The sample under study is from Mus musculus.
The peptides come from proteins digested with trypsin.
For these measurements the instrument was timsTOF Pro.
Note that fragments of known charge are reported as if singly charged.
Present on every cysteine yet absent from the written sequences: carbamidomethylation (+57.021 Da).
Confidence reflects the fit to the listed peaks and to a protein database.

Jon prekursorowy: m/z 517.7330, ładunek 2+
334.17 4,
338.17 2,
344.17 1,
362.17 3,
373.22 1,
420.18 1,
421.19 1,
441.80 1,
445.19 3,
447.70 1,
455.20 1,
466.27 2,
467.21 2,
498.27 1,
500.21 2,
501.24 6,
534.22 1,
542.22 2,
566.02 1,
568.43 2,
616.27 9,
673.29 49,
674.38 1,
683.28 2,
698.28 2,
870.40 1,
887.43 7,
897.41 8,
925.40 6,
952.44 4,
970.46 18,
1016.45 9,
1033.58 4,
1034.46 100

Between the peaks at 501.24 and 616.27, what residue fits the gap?
The distance between the peaks is 115.03, which fits the residue mass of aspartate (D), 115.03.

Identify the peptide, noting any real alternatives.
M[Oxidation]K[hydroxyisobutyryl]GDYYR
Estimated confidence: 90%

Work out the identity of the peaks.
1034.46: precursor+, 673.29: y5+, 616.27: y4+, 887.43: y6+, 501.24: y3+, 334.17: a2+, 362.17: b2+, 870.40: y6-NH3+, 534.22: b4+